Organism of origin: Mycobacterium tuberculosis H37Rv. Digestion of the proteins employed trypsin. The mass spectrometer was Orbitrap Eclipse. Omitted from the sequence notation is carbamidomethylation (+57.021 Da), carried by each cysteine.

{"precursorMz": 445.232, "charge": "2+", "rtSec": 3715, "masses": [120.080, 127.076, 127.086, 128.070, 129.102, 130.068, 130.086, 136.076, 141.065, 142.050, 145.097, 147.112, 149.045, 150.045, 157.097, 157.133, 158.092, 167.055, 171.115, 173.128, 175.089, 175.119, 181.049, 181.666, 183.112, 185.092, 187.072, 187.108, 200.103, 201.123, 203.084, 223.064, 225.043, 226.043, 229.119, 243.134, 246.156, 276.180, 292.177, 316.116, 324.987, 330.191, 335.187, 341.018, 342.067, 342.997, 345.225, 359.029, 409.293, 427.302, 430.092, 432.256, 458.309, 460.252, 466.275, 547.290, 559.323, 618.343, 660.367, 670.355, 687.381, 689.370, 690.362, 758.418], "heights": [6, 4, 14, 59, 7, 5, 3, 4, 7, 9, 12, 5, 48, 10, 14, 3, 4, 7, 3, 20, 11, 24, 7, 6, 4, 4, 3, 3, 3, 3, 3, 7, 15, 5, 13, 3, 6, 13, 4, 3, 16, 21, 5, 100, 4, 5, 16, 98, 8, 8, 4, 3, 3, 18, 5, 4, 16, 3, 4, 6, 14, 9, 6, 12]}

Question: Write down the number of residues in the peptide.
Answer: Length: 8 residues.

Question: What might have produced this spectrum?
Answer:
1. MAQVDVAR, 99%

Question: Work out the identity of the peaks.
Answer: 175.119 = y(1); 246.156 = y(2); 345.225 = y(3); 460.252 = y(4); 559.323 = y(5); 687.381 = y(6); 758.418 = y(7); 203.084 = b(2); 158.092 = y(1)-NH3; 670.355 = y(6)-NH3; 335.187 = y(6)-H2O++; 175.089 = a(2)